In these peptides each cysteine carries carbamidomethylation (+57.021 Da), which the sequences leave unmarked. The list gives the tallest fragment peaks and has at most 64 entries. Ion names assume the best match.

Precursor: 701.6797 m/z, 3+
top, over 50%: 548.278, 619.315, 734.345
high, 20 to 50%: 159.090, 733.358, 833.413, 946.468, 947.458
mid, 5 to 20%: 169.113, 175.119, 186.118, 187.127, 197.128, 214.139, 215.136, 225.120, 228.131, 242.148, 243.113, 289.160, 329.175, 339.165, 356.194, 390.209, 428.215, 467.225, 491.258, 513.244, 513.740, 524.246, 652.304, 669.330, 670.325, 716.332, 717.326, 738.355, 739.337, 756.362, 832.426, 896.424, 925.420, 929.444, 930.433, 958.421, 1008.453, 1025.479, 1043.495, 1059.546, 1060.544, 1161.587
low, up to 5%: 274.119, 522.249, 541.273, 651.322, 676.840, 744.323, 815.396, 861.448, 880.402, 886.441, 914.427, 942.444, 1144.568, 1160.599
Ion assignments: 159.09 [Imm-W], 175.12 [y1], 225.12 [b2-NH3], 242.15 [b2], 274.12 [internal SW], 289.16 [y3], 339.17 [b3-NH3], 356.19 [b3], 390.21 [y4], 467.23 [b4-NH3], 491.26 [y5], 524.25 [b5-NH3], 541.27 [b5], 548.28 [y6], 619.32 [y7], 651.32 [b6-H2O], 652.30 [b6-NH3], 669.33 [b6], 716.33 [y8-NH3], 733.36 [y8], 738.36 [b7-H2O], 739.34 [b7-NH3], 756.36 [b7], 815.40 [y9-NH3], 832.43 [y9], 925.42 [b8-NH3], 929.44 [y10-H2O], 930.43 [y10-NH3], 942.44 [b8], 947.46 [y10], 1025.48 [b9-H2O], 1043.50 [b9], 1060.54 [y11], 1144.57 [y12-NH3], 1161.59 [y12]
What it could be:
* QLNQGQSWTIN[+0.9840]VNAGTTGGR (confidence 50%)
* QLNQGQSWTINVN[+0.9840]AGTTGGR (confidence 45%)
The doubt is over which residue is modified.
Precursor neutral mass: 2102.017 Da

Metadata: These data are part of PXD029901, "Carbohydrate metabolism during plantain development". The biological material was derived from Musa AAB Group. Recorded for this sample: material: fruit pulp; extract: phenol extraction, ammonium acetate precipitation, tryptic digest. Digest: trypsin. Run on Q Exactive.